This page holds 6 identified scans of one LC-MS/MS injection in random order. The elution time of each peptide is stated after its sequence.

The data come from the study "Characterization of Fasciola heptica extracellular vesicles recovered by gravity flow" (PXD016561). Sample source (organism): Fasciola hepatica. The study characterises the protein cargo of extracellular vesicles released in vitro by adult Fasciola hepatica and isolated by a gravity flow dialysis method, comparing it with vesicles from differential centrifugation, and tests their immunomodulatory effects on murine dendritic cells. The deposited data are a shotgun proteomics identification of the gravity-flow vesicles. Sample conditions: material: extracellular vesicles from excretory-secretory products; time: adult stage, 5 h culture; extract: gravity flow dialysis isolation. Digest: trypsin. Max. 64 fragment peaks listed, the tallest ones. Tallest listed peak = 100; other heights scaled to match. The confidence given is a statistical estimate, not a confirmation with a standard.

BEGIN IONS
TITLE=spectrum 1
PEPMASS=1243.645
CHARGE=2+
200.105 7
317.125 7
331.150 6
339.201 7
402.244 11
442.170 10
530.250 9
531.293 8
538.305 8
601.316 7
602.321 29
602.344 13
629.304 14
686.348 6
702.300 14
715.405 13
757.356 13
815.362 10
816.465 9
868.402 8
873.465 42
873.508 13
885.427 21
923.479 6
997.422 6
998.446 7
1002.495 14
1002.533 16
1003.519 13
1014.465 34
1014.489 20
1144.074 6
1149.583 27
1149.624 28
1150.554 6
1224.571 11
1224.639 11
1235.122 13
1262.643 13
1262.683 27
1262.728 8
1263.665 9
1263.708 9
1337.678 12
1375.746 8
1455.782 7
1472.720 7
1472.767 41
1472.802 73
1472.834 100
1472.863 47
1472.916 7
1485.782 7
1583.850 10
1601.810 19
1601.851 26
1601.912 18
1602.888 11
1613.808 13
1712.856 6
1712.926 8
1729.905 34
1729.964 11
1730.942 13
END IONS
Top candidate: AQIGC[Carbamidomethyl]VQQEPILFEGTIAENIR
Probability correct: 99%
Runners-up: n/a
Assignments:
1472.802  y13
873.465  y8
1014.465  b9
1729.905  y15
602.321  y5
1149.583  y10
1262.683  y11
1601.851  y14
885.427  b8
1002.533  y9
629.304  b6
1613.808  b14
715.405  y6
1235.122  precursor-NH3 2+
757.356  b7
1337.678  b12
402.244  y3
1583.850  y14-H2O
816.465  y7
530.250  b5
531.293  y4
1375.746  y12
868.402  b8-NH3
317.125  int. GC[Carbamidomethyl]V
1455.782  y13-NH3
200.105  b2
997.422  b9-NH3
1712.856  y15-NH3
1144.074  y20 2+
Recorded at 116.5 min

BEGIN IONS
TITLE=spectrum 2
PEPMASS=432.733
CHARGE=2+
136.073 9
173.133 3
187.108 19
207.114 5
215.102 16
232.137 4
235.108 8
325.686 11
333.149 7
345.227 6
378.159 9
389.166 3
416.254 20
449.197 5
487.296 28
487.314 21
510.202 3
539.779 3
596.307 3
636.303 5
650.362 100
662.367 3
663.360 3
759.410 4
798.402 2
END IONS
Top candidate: DVYAALGR
Probability correct: 99%
Runners-up: n/a
Assignments:
650.362  y6
487.296  y5
416.254  y4
187.108  a2
215.102  b2
325.686  y6 2+
136.073  immonium Y
378.159  b3
235.108  int. YA
345.227  y3
449.197  b4
232.137  y2
Recorded at 54.6 min

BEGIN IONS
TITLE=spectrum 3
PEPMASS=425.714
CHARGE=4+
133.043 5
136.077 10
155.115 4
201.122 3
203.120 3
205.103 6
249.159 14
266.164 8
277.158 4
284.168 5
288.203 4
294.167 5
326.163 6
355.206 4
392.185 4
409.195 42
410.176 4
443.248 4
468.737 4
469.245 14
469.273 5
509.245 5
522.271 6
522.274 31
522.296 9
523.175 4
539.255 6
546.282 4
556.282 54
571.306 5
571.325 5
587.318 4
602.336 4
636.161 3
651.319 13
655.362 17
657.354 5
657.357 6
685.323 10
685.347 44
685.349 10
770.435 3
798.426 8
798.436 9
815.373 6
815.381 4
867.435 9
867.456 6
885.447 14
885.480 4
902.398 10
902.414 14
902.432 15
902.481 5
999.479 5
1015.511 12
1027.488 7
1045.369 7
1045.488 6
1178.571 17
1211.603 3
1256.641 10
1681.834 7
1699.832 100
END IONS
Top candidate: RHDIYISC[Carbamidomethyl]VSNAHK
Probability correct: 99%
Runners-up: n/a
Assignments:
1699.832  precursor
556.282  y5
685.347  b5
409.195  b3
522.274  b4
655.362  y6
1178.571  y10
469.245  y4
902.414  y8
885.447  b7
1015.511  y9
136.077  immonium Y
798.426  b6
1027.488  b8-H2O
1045.488  b8
539.255  y5-NH3
867.456  b7-H2O
205.103  b3 2+
133.043  immonium C(cam)
284.168  y2
294.167  b2
815.381  y7
410.176  int. SNAH
355.206  y3
201.122  int. IS
770.435  a6
Recorded at 33.4 min

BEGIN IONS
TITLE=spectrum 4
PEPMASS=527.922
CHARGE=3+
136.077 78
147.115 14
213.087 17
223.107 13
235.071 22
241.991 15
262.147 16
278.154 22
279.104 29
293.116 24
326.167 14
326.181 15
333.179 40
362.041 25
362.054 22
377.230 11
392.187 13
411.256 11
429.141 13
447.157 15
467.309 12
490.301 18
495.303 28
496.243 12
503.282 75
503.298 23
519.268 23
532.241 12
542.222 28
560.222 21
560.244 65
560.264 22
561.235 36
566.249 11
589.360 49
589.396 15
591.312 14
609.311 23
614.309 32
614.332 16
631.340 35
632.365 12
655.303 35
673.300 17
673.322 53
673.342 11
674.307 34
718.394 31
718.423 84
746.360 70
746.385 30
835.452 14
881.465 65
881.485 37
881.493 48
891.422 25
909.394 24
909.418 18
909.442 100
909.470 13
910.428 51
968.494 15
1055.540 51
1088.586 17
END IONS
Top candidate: SM[Oxidation]PDLIYDQGIADK
Probability correct: 99%
Runners-up: n/a
Assignments:
909.442  y8
136.077  immonium Y
503.282  y5
746.360  y7
560.244  b5
673.322  b6
333.179  y3
631.340  y6
655.303  b6-H2O
614.309  y6-NH3
542.222  b5-H2O
891.422  y8-H2O
235.071  b2
447.157  b4
147.115  y1
429.141  b4-H2O
532.241  a5
496.243  b5-CH4SO
Recorded at 69.9 min

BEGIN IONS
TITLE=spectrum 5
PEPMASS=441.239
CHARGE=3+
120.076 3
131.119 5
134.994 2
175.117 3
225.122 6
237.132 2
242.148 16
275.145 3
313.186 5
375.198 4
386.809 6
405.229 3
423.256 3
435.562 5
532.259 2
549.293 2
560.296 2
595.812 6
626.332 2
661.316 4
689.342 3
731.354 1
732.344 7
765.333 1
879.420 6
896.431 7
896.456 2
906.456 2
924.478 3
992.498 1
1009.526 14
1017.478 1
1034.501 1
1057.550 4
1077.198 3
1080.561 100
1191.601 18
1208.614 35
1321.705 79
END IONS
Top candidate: IQALFAESMRR
Probability correct: 99%
Runners-up: n/a
Assignments:
1080.561  y9
1321.705  precursor
1208.614  y10
1191.601  y10-NH3
242.148  b2
1009.526  y8
896.431  y7
732.344  y6-NH3
879.420  y7-NH3
225.122  b2-NH3
595.812  y10-H2O 2+
313.186  b3
435.562  precursor-NH3 3+
661.316  y5-NH3
175.117  y1
275.145  y4 2+
532.259  y4-NH3
549.293  y4
731.354  y6-H2O
992.498  y8-NH3
Recorded at 65.2 min

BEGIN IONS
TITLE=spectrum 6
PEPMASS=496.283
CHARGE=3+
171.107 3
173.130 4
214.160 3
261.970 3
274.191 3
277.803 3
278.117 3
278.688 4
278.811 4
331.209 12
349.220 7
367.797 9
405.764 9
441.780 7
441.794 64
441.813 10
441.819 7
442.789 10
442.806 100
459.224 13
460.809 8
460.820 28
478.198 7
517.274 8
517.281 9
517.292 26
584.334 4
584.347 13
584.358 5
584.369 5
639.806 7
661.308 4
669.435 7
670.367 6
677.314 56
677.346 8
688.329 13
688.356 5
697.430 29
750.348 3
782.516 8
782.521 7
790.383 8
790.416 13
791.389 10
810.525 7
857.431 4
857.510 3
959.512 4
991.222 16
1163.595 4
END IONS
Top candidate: RKGIEILC[Carbamidomethyl]WGVR
Probability correct: 99%
Runners-up: n/a
Assignments:
677.314  y5
697.430  b6
517.292  y4
584.347  b5
790.416  y6
331.209  y3
405.764  b7 2+
782.521  a7
349.220  b6 2+
810.525  b7
274.191  y2
Recorded at 81.6 min